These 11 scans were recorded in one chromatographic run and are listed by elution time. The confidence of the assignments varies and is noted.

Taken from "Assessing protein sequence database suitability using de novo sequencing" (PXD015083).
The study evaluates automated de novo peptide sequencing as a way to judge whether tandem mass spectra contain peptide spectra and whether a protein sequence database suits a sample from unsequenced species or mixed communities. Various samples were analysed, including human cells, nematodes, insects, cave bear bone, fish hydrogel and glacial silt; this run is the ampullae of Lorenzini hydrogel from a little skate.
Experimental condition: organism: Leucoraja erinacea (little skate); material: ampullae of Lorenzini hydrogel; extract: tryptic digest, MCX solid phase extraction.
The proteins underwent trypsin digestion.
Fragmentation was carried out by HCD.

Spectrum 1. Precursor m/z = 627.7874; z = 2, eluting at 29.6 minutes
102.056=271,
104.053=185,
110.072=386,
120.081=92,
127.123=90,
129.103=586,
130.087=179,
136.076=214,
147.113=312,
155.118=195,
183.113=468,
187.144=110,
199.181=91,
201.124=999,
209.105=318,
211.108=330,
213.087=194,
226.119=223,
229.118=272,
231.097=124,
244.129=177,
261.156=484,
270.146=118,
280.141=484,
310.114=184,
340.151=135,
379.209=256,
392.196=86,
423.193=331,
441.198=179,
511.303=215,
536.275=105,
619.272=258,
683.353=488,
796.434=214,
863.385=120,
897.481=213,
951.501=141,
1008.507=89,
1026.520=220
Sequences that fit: none found

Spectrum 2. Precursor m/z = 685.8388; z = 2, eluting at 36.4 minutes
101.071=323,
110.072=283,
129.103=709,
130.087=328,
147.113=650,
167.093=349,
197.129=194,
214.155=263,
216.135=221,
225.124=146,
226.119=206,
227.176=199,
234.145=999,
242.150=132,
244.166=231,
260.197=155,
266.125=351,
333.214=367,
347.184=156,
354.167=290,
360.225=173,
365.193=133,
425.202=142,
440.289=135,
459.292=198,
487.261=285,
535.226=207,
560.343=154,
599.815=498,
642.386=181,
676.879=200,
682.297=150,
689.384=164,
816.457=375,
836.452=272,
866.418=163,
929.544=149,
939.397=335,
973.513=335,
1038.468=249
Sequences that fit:
* (cam)-DPQHFEAGVVSK	0.90
PTMs: carbamidomethylation on the N-terminus | Calculated monoisotopic mass: 1369.6626 Da | Cleavages seen: 9 of 11 | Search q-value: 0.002
Explained peaks:
imm. Q 101.071
imm. H 110.072
y1-H2O 129.103
y1-NH3 130.087
y1 147.113
y2-H2O 216.135
internal-PQ 226.119
y2 234.145
internal-QH 266.125
y3 333.214
y9++ 487.261
b4 535.226
y6 560.343
y11++ 599.815
b5 682.297
y7 689.384
y8 836.452
b8 939.397
y9 973.513
b9 1038.468

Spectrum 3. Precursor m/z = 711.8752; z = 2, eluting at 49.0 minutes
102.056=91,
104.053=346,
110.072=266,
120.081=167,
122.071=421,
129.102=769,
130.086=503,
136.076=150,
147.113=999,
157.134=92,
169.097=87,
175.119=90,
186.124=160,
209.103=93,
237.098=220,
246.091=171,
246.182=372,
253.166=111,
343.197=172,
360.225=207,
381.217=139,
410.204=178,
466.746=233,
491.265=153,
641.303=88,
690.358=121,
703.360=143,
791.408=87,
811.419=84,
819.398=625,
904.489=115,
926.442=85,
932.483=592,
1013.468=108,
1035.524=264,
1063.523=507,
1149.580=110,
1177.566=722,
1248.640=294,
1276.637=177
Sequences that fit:
* LREYQELMNVK	0.99
PTMs: none | Calculated monoisotopic mass: 1421.7337 Da | Cleavages seen: 6 of 10 | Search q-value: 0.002
Explained peaks:
imm. E 102.056
imm. M 104.053
y1-H2O 129.102
y1-NH3 130.086
imm. Y 136.076
y1 147.113
internal-MN 246.091
y2 246.182
b2-NH3 253.166
y3-NH3 343.197
y3 360.225
b6++ 410.204
b7++ 466.746
y4 491.265
b5 690.358
p-NH3++ 703.360
a6 791.408
b6 819.398
a7 904.489
b7 932.483
a8 1035.524
b8 1063.523
a9 1149.580
b9 1177.566
a10 1248.640
b10 1276.637

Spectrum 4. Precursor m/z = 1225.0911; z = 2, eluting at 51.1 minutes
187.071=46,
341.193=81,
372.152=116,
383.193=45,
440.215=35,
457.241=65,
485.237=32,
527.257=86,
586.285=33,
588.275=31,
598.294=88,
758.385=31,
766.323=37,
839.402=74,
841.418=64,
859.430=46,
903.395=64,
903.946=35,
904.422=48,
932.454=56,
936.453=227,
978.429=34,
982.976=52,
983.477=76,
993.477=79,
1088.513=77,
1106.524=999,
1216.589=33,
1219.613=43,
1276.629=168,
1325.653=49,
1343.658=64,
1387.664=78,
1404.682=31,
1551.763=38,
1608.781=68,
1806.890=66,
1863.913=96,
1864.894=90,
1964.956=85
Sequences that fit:
* GEQGITGPTGFQGLP(ox)GPP(ox)GAAGEHGK	0.75
* none of these	0.25
Explained peaks:
b2 187.071
y3 341.193
b4 372.152
a5 457.241
b5 485.237
y5 527.257
b6 586.285
internal-PTGFQG 588.275
y6 598.294
y9 839.402
y19++ 903.946
y20++ 932.454
y10 936.453
y21++ 982.976
y21++ 13C 983.477
y11 993.477
y12-H2O 1088.513
y12 1106.524
p-NH3++ 1216.589
y13 1219.613
y14 1276.629
b14-H2O 1325.653
b14 1343.658
y15-NH3 1387.664
y15 1404.682
y16 1551.763
y17 1608.781
y19 1806.890
y20 1863.913
y21 1964.956

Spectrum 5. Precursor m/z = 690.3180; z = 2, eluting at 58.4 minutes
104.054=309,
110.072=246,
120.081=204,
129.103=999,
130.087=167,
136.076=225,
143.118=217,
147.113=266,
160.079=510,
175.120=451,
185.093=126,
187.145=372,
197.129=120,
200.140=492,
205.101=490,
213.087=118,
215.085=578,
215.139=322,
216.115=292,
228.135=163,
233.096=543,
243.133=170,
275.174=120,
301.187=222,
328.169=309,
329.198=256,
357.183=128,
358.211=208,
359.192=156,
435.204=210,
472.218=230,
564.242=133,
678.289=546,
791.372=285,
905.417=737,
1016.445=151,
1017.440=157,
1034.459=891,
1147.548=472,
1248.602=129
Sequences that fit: no peptide assigned

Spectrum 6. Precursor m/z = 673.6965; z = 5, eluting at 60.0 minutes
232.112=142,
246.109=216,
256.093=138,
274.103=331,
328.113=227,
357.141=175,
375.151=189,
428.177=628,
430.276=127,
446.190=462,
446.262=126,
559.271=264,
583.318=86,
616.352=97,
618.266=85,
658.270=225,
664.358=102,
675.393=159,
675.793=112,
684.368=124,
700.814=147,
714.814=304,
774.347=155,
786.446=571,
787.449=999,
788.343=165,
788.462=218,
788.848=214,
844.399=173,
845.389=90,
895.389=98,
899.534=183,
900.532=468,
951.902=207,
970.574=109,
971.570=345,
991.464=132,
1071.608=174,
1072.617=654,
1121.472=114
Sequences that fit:
* C(cam)VEHFSSHHHGLFPDDLNDEFC(cam)THGLEK	0.90
PTMs: carbamidomethylation on C1 and carbamidomethylation on C22 | Calculated monoisotopic mass: 3363.4462 Da | Cleavages seen: 11 of 27 | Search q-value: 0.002
Explained peaks:
a2 232.112
internal-PDD 328.113
y4 446.262
y5 583.318
y10++ 618.266
b11++ 658.270
y6 684.368
b12++ 714.814
b13++ 788.343
b13++ 13C 788.848
y7 844.399
y15++ 895.389
b16++ 951.902
y8 991.464
b9 1121.472

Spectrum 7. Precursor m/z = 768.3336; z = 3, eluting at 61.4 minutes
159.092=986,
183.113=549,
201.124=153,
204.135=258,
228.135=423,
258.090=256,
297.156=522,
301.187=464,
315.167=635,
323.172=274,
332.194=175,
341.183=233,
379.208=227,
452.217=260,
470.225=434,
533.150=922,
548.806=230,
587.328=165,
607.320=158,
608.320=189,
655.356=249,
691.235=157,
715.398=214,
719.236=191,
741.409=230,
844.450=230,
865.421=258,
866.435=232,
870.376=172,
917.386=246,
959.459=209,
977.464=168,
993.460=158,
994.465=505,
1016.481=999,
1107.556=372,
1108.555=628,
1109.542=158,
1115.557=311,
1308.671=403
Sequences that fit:
* (+26)-VGTGEPC(cam)C(cam)DWVGDEGAGHFVK	0.40
* none of these	0.60
Explained peaks:
imm. W 159.092
b2 183.113
b4-H2O 323.172
b4 341.183
b5-H2O 452.217
b5 470.225
internal-PC(cam)C(cam)D 533.150
y5 587.328
y7 715.398
y16++ 917.386
y9 959.459
y10 1016.481
y11 1115.557

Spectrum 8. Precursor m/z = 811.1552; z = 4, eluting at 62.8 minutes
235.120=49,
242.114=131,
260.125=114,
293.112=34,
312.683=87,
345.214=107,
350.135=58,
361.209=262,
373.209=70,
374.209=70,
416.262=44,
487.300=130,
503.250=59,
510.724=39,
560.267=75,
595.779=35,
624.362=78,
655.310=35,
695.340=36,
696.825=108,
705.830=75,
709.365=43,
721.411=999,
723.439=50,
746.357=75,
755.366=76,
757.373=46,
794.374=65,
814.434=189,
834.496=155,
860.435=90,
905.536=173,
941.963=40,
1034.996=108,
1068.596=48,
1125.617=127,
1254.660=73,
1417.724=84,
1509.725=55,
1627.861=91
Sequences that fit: no confident match

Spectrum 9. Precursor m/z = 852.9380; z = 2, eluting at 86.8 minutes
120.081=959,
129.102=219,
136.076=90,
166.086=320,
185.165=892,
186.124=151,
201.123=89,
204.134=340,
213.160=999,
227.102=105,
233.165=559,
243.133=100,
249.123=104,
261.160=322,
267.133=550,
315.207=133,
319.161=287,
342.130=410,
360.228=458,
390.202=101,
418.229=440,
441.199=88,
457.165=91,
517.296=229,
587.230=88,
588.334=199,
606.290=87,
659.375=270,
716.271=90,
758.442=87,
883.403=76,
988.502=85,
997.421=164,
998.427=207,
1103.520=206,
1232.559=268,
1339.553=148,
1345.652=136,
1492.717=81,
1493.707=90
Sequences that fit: no reliable match

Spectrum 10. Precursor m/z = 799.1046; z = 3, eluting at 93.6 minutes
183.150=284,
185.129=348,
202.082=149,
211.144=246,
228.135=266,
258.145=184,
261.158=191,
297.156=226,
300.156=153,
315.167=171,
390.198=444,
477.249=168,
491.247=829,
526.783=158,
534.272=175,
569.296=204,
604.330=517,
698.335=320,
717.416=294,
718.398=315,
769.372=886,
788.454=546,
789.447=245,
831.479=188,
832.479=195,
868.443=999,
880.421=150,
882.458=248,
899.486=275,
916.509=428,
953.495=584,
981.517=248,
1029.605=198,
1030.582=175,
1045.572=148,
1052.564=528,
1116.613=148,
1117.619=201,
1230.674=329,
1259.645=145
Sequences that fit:
* SVPLTNYYQVALDVLALC(cam)INK as its M+1 isotope	0.70
* none of these	0.30
Explained peaks:
y2 261.158
y4 534.272
y6 718.398
y7 831.479
y7 13C 832.479
y9 1045.572

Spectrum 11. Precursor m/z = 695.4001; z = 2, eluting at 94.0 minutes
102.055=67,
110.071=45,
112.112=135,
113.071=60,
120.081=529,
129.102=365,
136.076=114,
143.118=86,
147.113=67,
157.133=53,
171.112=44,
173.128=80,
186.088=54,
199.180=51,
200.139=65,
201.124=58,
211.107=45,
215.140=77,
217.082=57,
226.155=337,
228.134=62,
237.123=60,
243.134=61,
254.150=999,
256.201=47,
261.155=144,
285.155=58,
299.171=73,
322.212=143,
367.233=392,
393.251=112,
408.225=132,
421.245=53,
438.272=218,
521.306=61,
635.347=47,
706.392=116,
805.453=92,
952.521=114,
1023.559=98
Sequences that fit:
* (+26)-LNLAFVANLFNK	0.85
* none of these	0.15
PTMs: an acetaldehyde adduct on the N-terminus | Calculated monoisotopic mass: 1388.7816 Da | Cleavages seen: 10 of 11 | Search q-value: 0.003
Explained peaks:
a1 112.112
imm. F 120.081
y1-H2O 129.102
internal-VA-CO 143.118
y1 147.113
internal-VA 171.112
internal-AN 186.088
internal-NL-CO 200.139
a2 226.155
internal-NL 228.134
b2-NH3 237.123
b2 254.150
y2 261.155
internal-VAN 285.155
internal-NLA 299.171
b3 367.233
y3 408.225
b4-NH3 421.245
b4 438.272
y4 521.306
y5 635.347
y6 706.392
y7 805.453
y8 952.521
y9 1023.559